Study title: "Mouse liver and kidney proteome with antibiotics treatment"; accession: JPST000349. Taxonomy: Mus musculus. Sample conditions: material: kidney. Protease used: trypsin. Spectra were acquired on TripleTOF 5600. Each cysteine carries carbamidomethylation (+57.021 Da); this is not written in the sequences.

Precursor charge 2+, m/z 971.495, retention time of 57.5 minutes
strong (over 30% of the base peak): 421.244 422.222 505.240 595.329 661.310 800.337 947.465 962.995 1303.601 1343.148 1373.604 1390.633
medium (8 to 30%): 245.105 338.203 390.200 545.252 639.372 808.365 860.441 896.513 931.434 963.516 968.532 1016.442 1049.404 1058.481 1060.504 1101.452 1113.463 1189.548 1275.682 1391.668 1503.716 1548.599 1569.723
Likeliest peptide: (-17.03)-QLLTLSNELSQARDENK (prob. 90%)
Calculated mass: 1940.9803 Da
Intensity explained: 40%
Observed mass: 1940.975 Da
Residues the ladder does not order: Q1-L3, L9-A12, R13-D14, E15-K17
Labelled peaks: 338.203 is b3, 390.200 is y3, 421.244 is b4-H2O, 422.222 is b4-NH3, 639.372 is b6, 661.310 is y5, 1060.504 is y9, 1189.548 is y10, 1303.601 is y11, 1373.604 is y12-NH3, 1390.633 is y12, 1503.716 is y13